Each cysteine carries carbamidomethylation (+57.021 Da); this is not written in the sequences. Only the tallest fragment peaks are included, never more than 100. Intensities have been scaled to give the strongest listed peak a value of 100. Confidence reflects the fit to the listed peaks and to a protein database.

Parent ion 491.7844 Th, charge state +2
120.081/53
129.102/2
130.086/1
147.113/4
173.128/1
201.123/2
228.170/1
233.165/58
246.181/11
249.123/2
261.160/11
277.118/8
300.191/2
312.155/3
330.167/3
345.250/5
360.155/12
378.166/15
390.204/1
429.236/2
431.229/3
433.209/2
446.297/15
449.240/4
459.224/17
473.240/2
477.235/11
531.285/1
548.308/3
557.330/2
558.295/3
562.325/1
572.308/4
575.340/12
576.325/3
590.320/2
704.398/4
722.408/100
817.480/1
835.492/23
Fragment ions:
147.11	y1 +K
246.18	y2 +V
345.25	y3 +V
446.30	y4 +T
575.34	y5 +E
722.41	y6 +F
835.49	y7 +L
261.16	b2 +FL
129.10	y1-H2O
130.09	y1-NH3
228.17	y2-H2O
557.33	y5-H2O
704.40	y6-H2O
817.48	y7-H2O
233.17	a2
173.13	internal-TV-CO
201.12	internal-TV
249.12	internal-FE-CO
277.12	internal-FE
300.19	internal-TVV
312.16	internal-ETV-H2O
330.17	internal-ETV
360.16	internal-FET-H2O
378.17	internal-FET
390.20	internal-LFE
429.24	internal-ETVV
477.24	internal-FETV
120.08	immonium F
Peptide candidates:
* FLFETVVK | high
Monoisotopic mass: 981.5535 Da
Explained intensity: 89%
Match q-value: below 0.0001
From protein: Glucose-6-phosphate isomerase (pgi, P64194)
Precursor neutral mass: 981.554 Da
Order taken from the database: none

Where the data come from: Species sampled: Staphylococcus aureus. Proteins were subjected to digestion with trypsin. The instrument in this experiment was Orbitrap Fusion Lumos.